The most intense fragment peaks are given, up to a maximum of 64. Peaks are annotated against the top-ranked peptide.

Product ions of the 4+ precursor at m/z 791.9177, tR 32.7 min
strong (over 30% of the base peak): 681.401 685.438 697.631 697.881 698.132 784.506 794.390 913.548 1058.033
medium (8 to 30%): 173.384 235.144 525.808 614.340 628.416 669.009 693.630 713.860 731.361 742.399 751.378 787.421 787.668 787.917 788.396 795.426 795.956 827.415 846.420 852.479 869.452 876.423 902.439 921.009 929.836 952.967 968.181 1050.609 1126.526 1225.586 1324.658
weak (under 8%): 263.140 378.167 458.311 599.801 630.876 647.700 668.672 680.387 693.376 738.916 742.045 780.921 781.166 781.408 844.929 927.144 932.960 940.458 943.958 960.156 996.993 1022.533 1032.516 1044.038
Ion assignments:
458.311 y4
628.416 y6 +GI
685.438 y7 +G
784.506 y8 +V
913.548 y9 +E
1050.609 y10 +H
525.808 y10++
630.876 y12++ +PI
681.401 y13++ +T
738.916 y14++ +D
852.479 y16++ +NI
921.009 y17++ +H
614.340 y17+++
680.387 y19+++ +VV
929.836 y26+++
697.631 y26++++
968.181 y27+++ +D
1022.533 y28+++ +Y
263.140 b2 +VY
378.167 b3 +D
940.458 b8
1126.526 b10 +GE
1225.586 b11 +V
1324.658 b12 +V
731.361 b13++ +H
844.929 b15++ +NI
902.439 b16++ +D
952.967 b17++ +T
1058.033 b19++ +PI
751.378 b20+++ +H
794.390 b21+++ +E
827.415 b22+++ +V
846.420 b23+++ +G
943.958 b17-H2O++
235.144 a2
787.421 p-H2O++++
787.668 p-NH3++++
697.881 y26++++ 13C
698.132 y26++++ 13C2
787.917 p-NH3++++ 13C
Ranked matches: {"VYDPPRPDGEVVHNIDTPIHEVGGIAVLR": "99%"}
Modifications: none
Elemental formula: C141H222N40O43
Bonds covered: 17 of 28
From protein: Dihydroxy-acid dehydratase (ilvD, A0A0D8FWM1)
Residues: 359-387
Organism: Ferrimicrobium acidiphilum

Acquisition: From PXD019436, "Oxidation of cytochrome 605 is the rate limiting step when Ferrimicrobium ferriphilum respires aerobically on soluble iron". Species: Ferrimicrobium acidiphilum DSM 19497. The sample: strain: DSM 19497; material: cells. Protein cleavage by trypsin. Recorded with HCD fragmentation (instrument: Orbitrap Fusion).